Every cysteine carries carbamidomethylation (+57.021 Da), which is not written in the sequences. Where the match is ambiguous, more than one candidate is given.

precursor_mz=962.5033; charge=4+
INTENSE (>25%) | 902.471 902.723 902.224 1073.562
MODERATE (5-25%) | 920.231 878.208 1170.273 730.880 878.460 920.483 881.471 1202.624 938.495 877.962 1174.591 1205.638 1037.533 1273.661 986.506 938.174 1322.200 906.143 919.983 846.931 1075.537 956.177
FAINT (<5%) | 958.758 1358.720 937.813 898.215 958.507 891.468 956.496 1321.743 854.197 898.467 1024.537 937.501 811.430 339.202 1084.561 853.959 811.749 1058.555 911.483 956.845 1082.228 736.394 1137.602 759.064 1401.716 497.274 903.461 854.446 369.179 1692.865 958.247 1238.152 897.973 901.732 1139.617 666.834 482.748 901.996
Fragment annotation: nothing assigned
Shortlist: unknown
Measured neutral mass: 3845.984 Da

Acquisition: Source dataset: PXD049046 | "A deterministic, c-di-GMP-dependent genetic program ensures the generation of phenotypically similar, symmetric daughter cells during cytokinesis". The sample comes from Myxococcus xanthus. Experimental condition: material: cells; treatment: biotin 100 µM and cephalexin 35 µg/ml; time: 4 h; medium: 1% CTT liquid medium; extract: streptavidin enrichment of biotinylated proteins, on-bead tryptic digest. Cleaved with trypsin. Measured on Orbitrap Exploris 480 (HCD).